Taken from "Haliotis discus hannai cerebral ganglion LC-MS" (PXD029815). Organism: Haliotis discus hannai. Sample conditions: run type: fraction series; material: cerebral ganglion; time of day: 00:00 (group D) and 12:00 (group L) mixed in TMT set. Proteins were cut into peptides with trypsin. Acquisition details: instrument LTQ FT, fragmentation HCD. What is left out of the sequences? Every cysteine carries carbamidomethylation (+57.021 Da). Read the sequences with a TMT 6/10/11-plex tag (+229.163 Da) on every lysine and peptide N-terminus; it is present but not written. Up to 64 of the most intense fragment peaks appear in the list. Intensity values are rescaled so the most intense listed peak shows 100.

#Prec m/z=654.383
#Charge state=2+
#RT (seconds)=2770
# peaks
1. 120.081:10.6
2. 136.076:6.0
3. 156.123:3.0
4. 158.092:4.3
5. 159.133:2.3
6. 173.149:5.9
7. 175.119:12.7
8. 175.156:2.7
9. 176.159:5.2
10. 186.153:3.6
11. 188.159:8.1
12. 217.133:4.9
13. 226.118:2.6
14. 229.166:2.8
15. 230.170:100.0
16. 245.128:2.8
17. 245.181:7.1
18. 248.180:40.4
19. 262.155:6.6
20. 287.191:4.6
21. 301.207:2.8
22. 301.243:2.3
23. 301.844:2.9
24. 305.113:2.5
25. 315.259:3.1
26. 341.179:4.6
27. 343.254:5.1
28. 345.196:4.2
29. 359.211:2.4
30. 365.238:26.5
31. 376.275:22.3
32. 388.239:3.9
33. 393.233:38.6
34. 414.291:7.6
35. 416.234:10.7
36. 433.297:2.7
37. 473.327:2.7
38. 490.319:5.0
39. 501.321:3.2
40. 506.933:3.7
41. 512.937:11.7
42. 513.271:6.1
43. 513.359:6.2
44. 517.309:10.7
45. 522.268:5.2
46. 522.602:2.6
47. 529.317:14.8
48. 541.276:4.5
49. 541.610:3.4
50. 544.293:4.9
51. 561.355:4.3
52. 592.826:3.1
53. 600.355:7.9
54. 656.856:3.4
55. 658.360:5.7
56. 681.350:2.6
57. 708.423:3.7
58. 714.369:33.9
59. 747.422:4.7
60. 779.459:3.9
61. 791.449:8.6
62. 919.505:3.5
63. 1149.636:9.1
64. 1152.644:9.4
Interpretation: GEIAFANK - very likely, 90%
Intensity explained: 35%
Bond coverage: 7 of 7
Measured neutral mass: 1306.751 Da
Order not shown by the fragments: none
Fragment matches: 230.170: tag ion | 376.275: y1 | 529.317: b3 | 416.234: b2 | 120.081: Imm-F | 600.355: b4 | 490.319: y2 | 747.422: b5 | 287.191: b1 | 561.355: y3 | 388.239: a2 | 779.459: y5 | 708.423: y4 | 501.321: a3